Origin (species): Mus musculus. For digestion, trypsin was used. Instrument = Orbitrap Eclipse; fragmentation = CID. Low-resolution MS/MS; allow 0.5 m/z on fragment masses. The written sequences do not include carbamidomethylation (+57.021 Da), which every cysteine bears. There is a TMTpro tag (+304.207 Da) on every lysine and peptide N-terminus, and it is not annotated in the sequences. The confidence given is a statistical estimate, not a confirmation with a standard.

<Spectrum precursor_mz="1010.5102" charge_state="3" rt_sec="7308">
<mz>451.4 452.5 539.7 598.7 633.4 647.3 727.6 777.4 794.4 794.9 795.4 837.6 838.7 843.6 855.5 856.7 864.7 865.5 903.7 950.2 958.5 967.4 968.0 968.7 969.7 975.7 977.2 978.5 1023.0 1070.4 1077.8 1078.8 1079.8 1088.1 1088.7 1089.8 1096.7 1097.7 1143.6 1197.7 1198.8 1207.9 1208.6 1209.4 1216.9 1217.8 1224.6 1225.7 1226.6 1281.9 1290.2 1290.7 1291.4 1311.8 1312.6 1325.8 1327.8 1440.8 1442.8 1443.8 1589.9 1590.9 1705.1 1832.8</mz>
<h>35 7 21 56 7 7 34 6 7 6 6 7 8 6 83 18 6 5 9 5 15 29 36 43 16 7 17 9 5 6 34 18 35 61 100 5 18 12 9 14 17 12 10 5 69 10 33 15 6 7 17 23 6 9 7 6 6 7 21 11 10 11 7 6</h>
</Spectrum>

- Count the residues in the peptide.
  The peptide is 22 residues long.

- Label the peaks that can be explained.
  451.4 y1, 598.7 y2, 727.6 y3, 855.5 y4, 968.7 y5, 1096.7 y6, 1197.7 y7, 1325.8 y8, 1440.8 y9, 794.4 y10++, 903.7 y12++, 977.2 y13++, 1327.8 y21++, 633.4 b4, 777.4 b6, 864.7 b7, 978.5 b8, 1077.8 b9, 1224.6 b10, 1311.8 b11, 1442.8 b12, 1589.9 b13, 1705.1 b14, 1832.8 b15, 967.4 b16++, 1088.1 b18++, 1216.9 b20++, 837.6 y4-H2O, 838.7 y4-NH3, 647.3 b11-H2O++, 958.5 b16-H2O++, 1207.9 b20-H2O++, 1290.2 b21++ or y20-H2O++, 452.5 y1 isotope, 856.7 y4 isotope, 969.7 y5 isotope, 1078.8 b9 isotope, 1097.7 y6 isotope, 1225.7 b10 isotope, 1312.6 b11 isotope, 1443.8 b12 isotope, 1590.9 b13 isotope

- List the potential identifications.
  AGAEGSSNVFSMFDQTQIQEFK
Match confidence: 0.99
Alternatives: nothing close

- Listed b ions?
  b4, b6, b7, b8, b9, b10, b11, b12, b13, b14, b15, b16, b18 and b20.

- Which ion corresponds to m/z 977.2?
  m/z 977.2, ion y13++, the last 13 residues (FSMFDQTQIQEFK), charge 2+.

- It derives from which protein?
  Myosin regulatory light chain 11 (Myl11, P97457), residues 10 to 31.

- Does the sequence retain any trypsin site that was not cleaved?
  There are none.